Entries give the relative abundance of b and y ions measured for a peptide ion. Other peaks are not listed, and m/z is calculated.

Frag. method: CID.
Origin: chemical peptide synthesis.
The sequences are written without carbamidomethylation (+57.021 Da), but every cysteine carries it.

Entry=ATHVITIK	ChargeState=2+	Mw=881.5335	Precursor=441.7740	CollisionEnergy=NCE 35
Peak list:
147.1128 | 5 y1;
173.0921 | 2 b2;
237.6679 | 2 y4++;
260.1969 | 3 y2;
310.1510 | 7 b3;
312.1792 | 1 b6++;
355.7316 | 100 y6++;
361.2445 | 6 y3;
368.7213 | 3 b7++;
406.2554 | 11 y7++;
409.2194 | 12 b4;
474.3286 | 14 y4;
522.3035 | 4 b5;
573.3970 | 22 y5;
623.3511 | 5 b6;
710.4559 | 11 y6;
736.4352 | 5 b7

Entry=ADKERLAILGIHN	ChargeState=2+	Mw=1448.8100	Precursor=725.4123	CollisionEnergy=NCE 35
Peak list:
270.1197 | 11 y2;
383.2037 | 1 y3;
440.2252 | 15 y4;
444.2089 | 1 b4;
503.8115 | 2 y9++;
505.8033 | 1 b9++;
534.3140 | 2 b10++;
553.3093 | 12 y5;
568.3328 | 3 y10++;
600.3100 | 2 b5;
632.3802 | 72 y11++;
659.3855 | 100 b12++;
666.3933 | 8 y6;
689.8937 | 6 y12++;
713.3940 | 3 b6;
737.4304 | 3 y7;
784.4312 | 7 b7;
850.5145 | 2 y8;
897.5153 | 20 b8;
1006.6156 | 5 y9;
1010.5993 | 30 b9;
1067.6207 | 7 b10;
1135.6582 | 3 y10;
1180.7048 | 51 b11

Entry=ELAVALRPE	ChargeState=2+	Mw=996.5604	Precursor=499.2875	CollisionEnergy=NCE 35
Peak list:
148.0604 | 7 y1;
243.1339 | 10 b2;
245.1132 | 31 y2;
257.6528 | 1 y4++;
314.1711 | 12 b3;
342.7056 | 7 y6++;
377.2345 | 7 b7++;
378.2242 | 8 y7++;
401.2143 | 36 y3;
413.2395 | 20 b4;
425.7609 | 18 b8++;
434.7662 | 21 y8++;
484.2766 | 36 b5;
514.2984 | 45 y4;
585.3355 | 100 y5;
597.3607 | 16 b6;
684.4039 | 24 y6;
753.4617 | 29 b7;
755.4410 | 19 y7;
850.5145 | 7 b8;
868.5251 | 3 y8

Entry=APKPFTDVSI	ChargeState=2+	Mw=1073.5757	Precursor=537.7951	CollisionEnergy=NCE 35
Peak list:
169.0972 | 2 b2;
219.1339 | 49 y2;
297.1921 | 11 b3;
318.2024 | 4 y3;
379.1976 | 7 b7++;
428.7318 | 15 b8++;
433.2293 | 2 y4;
453.7502 | 4 y8++;
472.2478 | 41 b9++;
502.2766 | 23 y9++;
642.3610 | 9 b6;
757.3879 | 18 b7;
778.3981 | 23 y7;
856.4564 | 100 b8;
906.4931 | 6 y8;
943.4883 | 20 b9

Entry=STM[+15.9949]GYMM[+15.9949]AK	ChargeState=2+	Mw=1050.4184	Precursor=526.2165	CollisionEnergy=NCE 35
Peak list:
189.0870 | 4 b2;
218.1499 | 2 y2;
336.1224 | 3 b3;
365.1853 | 6 y3;
393.1439 | 2 b4;
432.1766 | 100 y7++;
482.7005 | 7 y8++;
496.2258 | 18 y4;
556.2072 | 4 b5;
659.2891 | 8 y5;
687.2477 | 1 b6;
716.3106 | 40 y6;
834.2831 | 2 b7;
863.3460 | 22 y7;
905.3202 | 3 b8

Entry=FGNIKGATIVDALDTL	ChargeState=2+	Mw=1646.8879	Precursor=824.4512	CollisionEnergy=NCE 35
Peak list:
319.1401 | 3 b3;
348.1765 | 5 y3;
395.2163 | 1 b8++;
432.2242 | 6 b4;
451.7584 | 2 b9++;
461.2606 | 4 y4;
501.2926 | 3 b10++;
532.2977 | 6 y5;
558.8060 | 11 b11++;
560.3191 | 6 b5;
594.3246 | 31 b12++;
608.8428 | 3 y12++;
617.3406 | 4 b6;
647.3246 | 11 y6;
650.8666 | 9 b13++;
665.3848 | 17 y13++;
688.3777 | 23 b7;
708.3801 | 62 b14++;
722.4063 | 3 y14++;
746.3931 | 22 y7;
750.9171 | 20 y15++;
758.9039 | 100 b15++;
789.4254 | 11 b8;
859.4771 | 8 y8;
902.5094 | 32 b9;
960.5248 | 7 y9;
1001.5778 | 47 b10;
1031.5619 | 4 y10;
1088.5834 | 7 y11;
1116.6047 | 20 b11;
1187.6418 | 23 b12;
1216.6783 | 5 y12;
1300.7260 | 25 b13;
1415.7529 | 11 b14

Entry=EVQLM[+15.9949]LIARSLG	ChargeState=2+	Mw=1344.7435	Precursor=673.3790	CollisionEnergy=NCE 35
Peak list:
276.1554 | 3 y3;
432.2565 | 13 y4;
503.2936 | 13 y5;
535.8050 | 67 b9++;
559.3235 | 10 y10++;
579.3210 | 100 b10++;
608.8577 | 17 y11++;
616.3777 | 10 y6;
617.2963 | 17 b5;
635.8630 | 67 b11++;
730.3804 | 7 b6;
843.4645 | 10 b7;
914.5016 | 13 b8;
1070.6027 | 13 b9;
1157.6348 | 17 b10

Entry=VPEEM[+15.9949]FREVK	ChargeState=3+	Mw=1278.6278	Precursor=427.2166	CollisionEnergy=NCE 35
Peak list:
197.1284 | 2 b2;
246.1812 | 7 y2;
477.7393 | 2 y7++;
517.7342 | 24 b8++;
542.2606 | 24 y8++;
567.2684 | 2 b9++;
590.7870 | 100 y9++

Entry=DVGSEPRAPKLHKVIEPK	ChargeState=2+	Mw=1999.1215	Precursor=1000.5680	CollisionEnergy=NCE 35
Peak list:
359.1561 | 2 b4;
373.2082 | 1 y3;
486.2922 | 3 y4;
488.1987 | 7 b5;
585.3607 | 4 y5;
644.3439 | 2 b12++;
708.3913 | 6 b13++;
713.4556 | 4 y6;
741.3526 | 4 b7;
756.9723 | 27 y13++;
757.9255 | 7 b14++;
812.3897 | 7 b8;
814.4676 | 14 b15++;
821.4936 | 15 y14++;
850.5145 | 4 y7;
865.0096 | 5 y15++;
878.9888 | 100 b16++;
893.5203 | 5 y16++;
927.5153 | 8 b17++;
943.0545 | 55 y17++;
963.5986 | 2 y8;
1037.5375 | 3 b10;
1150.6215 | 4 b11;
1188.7463 | 1 y10;
1259.7834 | 3 y11;
1287.6804 | 5 b12;
1415.8845 | 7 y12;
1512.9373 | 2 y13;
1514.8438 | 6 b14;
1627.9279 | 5 b15;
1756.9705 | 5 b16